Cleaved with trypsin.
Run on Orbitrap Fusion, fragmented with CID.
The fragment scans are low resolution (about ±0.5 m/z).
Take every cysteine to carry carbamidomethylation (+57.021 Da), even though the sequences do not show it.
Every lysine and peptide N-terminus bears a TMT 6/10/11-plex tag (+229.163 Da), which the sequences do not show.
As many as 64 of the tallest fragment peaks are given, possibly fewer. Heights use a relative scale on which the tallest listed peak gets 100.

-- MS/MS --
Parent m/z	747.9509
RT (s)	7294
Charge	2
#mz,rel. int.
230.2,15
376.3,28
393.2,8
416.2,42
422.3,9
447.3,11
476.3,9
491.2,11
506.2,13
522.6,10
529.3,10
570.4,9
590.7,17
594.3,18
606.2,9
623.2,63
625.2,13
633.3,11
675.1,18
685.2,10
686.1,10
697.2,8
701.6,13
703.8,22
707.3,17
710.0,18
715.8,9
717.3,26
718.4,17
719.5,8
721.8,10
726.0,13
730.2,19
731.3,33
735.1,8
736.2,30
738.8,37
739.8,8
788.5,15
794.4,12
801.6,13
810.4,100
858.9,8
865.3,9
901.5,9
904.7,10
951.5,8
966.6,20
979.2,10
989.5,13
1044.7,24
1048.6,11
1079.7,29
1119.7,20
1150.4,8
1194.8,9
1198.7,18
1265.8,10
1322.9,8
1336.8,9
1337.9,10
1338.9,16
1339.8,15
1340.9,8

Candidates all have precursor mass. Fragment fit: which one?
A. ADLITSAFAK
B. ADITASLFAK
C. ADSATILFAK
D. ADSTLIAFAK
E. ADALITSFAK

ADITASLFAK, choice B. Number of matched b and y ions: 11 for A, 16 for B, 12 for C, 10 for D and 9 for E.

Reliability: firm
Ion assignments: 376.3 y1; 447.3 y2; 594.3 y3; 794.4 y5; 966.6 y7; 1079.7 y8; 1194.8 y9; 416.2 b2; 529.3 b3; 788.5 b6; 901.5 b7; 1048.6 b8; 1119.7 b9; 738.8 precursor-H2O²⁺